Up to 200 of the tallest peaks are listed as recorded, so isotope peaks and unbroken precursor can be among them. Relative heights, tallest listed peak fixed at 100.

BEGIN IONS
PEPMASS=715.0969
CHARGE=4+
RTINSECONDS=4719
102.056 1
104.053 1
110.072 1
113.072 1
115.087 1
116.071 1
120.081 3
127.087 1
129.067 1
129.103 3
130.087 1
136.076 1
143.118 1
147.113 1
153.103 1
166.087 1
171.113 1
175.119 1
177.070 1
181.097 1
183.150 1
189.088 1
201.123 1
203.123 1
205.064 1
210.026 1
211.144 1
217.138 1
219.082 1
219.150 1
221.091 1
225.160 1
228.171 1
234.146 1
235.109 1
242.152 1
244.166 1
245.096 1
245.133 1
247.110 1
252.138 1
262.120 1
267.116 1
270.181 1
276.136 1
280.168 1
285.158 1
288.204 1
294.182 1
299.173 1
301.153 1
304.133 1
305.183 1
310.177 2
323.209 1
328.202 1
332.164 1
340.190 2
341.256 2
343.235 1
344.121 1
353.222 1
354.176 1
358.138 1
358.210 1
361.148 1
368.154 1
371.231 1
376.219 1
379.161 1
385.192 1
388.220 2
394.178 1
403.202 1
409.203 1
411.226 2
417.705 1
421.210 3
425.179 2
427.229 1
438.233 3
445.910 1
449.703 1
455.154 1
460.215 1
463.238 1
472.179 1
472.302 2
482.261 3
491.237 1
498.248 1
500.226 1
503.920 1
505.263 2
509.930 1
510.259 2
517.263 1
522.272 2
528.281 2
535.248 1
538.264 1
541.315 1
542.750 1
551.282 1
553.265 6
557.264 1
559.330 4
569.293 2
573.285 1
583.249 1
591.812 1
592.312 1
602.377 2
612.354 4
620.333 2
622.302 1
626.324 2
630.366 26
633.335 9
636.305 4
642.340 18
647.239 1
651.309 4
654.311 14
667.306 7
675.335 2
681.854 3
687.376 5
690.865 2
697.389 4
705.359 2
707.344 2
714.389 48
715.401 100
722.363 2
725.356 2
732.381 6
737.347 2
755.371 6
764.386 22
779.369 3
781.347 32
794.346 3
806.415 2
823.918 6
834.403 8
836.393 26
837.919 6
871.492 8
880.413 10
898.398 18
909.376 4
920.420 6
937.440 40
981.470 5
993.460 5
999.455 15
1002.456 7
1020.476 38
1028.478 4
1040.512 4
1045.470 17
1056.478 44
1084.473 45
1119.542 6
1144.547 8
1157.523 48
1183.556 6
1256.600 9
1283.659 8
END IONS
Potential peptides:
#1 KVIMSAPPKDDTPM[Oxidation]FVM[Oxidation]GVNNDQYK (near certain)
Mods: oxidation on M14 and oxidation on M17; Formula: C124H197N31O40S3; Calculated monoisotopic mass: 2856.3496 Da; Precursor error: +3.1 ppm; Share of listed intensity explained: 43%; Order not fixed by the main ion series: K1-V2, P7-D11
Fragment assignments:
104.053	imm. M
120.081	imm. F
129.103	y1-H2O+
130.087	y1-NH3+
136.076	imm. Y
147.113	y1+
177.070	int. M[Oxidation]G-CO
205.064	int. M[Oxidation]G
211.144	b2-NH3+
217.138	int. IM-CO
219.082	int. MS
228.171	b2+
245.096	int. PM[Oxidation]
245.133	int. IM
247.110	int. VM[Oxidation]
280.168	b5++
304.133	int. VM[Oxidation]G
310.177	y2+
323.209	int. PPK
332.164	int. IMS
341.256	b3+
344.121	int. NND
358.138	int. NDQ
394.178	int. M[Oxidation]FV
403.202	int. IMSA
421.210	y3-NH3+
438.233	y3+
460.215	y8-H2O++
472.179	int. NNDQ
472.302	b4+
491.237	int. PM[Oxidation]FV
509.930	b14+++
535.248	y4-H2O+
541.315	b5-H2O+
542.750	y9++
553.265	y4+
559.330	b5+
591.812	b11++
612.354	b6-H2O+
630.366	b6+
633.335	b12-H2O++
642.340	b12++
654.311	int. PPKDDT
667.306	y5+
681.854	b13-H2O++
690.865	b13++
755.371	b14-H2O++
764.386	b14++
781.347	y6+
837.919	b15++
880.413	y7+
920.420	y8-NH3+
937.440	y8+
1020.476	y9-CH4SO+
1084.473	y9+
1119.542	y10-CH4SO+
1144.547	b21-NH3++
1183.556	y10+
1283.659	b12+

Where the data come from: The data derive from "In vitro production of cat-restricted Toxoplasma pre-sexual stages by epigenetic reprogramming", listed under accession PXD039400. Organisms in this study: Homo sapiens and Toxoplasma gondii RH. Conditions of this sample: strain: RH AP2XII-1 mAID / AP2XI-2 mAID; material: infected human foreskin fibroblast cells; genotype: AP2XII-1 and AP2XI-2 conditional double knockdown (auxin-inducible degron); treatment: indole-3-acetic acid (AP2 depletion); time: 48 h; medium: DMEM with 10% fetal bovine serum. Enzymatic digestion was performed using trypsin. These spectra were measured on Q Exactive HF.